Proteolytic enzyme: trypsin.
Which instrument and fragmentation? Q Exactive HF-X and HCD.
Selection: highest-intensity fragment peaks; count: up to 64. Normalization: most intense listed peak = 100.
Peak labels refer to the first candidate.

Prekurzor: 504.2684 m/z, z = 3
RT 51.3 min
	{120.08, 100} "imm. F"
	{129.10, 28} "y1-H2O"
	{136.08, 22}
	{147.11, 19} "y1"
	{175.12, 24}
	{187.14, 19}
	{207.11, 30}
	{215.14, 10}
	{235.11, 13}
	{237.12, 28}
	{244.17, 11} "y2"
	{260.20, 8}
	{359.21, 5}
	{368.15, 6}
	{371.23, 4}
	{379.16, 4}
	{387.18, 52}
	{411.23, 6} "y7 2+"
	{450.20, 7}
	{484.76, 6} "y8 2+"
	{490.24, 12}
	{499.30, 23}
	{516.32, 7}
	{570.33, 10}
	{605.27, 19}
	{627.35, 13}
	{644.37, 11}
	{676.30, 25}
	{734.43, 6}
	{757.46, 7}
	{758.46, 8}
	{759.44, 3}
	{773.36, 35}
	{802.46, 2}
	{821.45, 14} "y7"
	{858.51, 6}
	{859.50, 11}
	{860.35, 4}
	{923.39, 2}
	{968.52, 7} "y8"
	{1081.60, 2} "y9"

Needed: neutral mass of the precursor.
Applying (m/z − 1.00728) × 3 yields 1509.783 Da.

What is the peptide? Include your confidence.
NTDVLFSSFQKPK - very high
Another precursor seems to contribute: TYNASITLQQQLK (3+, m/z 503.28): 260.20 -> y2, 379.16 -> b3, 450.20 -> b4, 516.32 -> y4, 644.37 -> y5, 757.46 -> y6